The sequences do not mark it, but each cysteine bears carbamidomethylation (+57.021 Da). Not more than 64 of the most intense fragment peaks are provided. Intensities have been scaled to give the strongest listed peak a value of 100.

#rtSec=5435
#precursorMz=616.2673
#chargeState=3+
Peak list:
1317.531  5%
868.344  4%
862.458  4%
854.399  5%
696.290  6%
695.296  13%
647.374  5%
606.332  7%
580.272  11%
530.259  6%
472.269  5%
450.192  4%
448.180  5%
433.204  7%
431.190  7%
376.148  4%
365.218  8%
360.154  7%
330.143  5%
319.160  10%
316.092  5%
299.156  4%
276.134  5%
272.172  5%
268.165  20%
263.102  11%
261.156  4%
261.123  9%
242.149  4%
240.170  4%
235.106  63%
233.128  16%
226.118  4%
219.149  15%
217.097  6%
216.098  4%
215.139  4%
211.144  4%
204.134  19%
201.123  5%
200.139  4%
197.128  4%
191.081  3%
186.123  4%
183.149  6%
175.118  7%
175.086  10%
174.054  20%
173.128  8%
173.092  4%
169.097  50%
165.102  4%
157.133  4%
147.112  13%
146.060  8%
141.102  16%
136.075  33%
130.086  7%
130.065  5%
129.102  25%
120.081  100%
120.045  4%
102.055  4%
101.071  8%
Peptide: DFPAVPYSGW[Dioxidation]DFNDGK (prob. 85%)
PTMs: dioxidation on W10 | Error: -2.4 ppm | Backbone bonds with an ion: 10 of 15 | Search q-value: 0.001 | Order taken from the database: D1-F2, P6-W10
Interpreted peaks: 120.081 = F immonium, 235.106 = a2+, 169.097 = internal-PA, 136.075 = Y immonium, 129.102 = y1-H2O+, 268.165 = internal-PAV, 204.134 = y2+, 233.128 = internal-PY-CO, 141.102 = internal-PA-CO, 147.112 = y1+, 695.296 = y6+, 580.272 = y5+, 263.102 = b2+, 319.160 = y3+, 261.123 = internal-PY, 365.218 = internal-PAVP, 433.204 = y4+, 431.190 = b4+, 130.086 = y1-NH3+, 360.154 = b3+, 530.259 = b5+, 448.180 = y7-H2O++, 1317.531 = y11+, 197.128 = internal-VP, 186.123 = y2-H2O+

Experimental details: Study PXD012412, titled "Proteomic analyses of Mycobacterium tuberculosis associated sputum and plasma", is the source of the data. The study's record names Mycobacterium tuberculosis and Homo sapiens. Sample details: extract: FASP tryptic digest. Proteins were subjected to digestion with trypsin. For these measurements the instrument was Q Exactive and fragmentation was done by HCD.